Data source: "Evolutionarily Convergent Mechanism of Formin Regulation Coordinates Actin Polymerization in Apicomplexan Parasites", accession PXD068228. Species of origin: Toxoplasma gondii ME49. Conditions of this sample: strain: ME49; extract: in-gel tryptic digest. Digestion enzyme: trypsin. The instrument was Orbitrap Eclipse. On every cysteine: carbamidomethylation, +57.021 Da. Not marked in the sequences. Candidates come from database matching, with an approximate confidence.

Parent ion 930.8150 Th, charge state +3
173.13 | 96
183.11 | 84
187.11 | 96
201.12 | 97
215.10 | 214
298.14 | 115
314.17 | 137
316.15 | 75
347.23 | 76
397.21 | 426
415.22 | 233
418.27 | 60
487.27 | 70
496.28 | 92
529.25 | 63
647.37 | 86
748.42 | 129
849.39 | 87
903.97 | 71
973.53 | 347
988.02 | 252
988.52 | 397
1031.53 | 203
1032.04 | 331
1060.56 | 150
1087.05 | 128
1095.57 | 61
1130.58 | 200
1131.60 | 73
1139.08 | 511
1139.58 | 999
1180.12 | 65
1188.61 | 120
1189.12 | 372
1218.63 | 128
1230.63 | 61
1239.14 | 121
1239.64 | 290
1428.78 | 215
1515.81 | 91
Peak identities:
mz,ion
187.11,a2
201.12,y4-NH3++
215.10,b2
298.14,internal DVT-H2O
314.17,b3
316.15,internal DVT
347.23,y3
397.21,b4-H2O
415.22,b4
418.27,y4
487.27,y10++
496.28,b5-H2O
647.37,y7
748.42,y8
903.97,y19++
973.53,y10
988.02,y21++
988.52,y21++ iso1
1031.53,y22++
1032.04,y22++ iso1
1060.56,y11
1087.05,y23-NH3++
1095.57,y23++
1130.58,y24-NH3++
1131.60,y12
1139.08,y24++
1139.58,y24++ iso1
1188.61,y25++
1218.63,y13
1230.63,y26-NH3++
1239.14,y26++
1239.64,y26++ iso1
1428.78,y15
1515.81,y16
Assignment: VDVTVSQSPAGPHSPLSASPQTGTAASLK
Match confidence: 0.99
Modified residues: none | Mass error: +1.3 ppm | Matched intensity: 90% | Bonds covered: 18 of 28 | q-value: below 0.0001 | Precursor neutral mass: 2789.423 Da | Stretches of unproven order: V1-D2, P9-A10, G11-H13, P15-L16, P20-Q21, G23-A25, S27-K29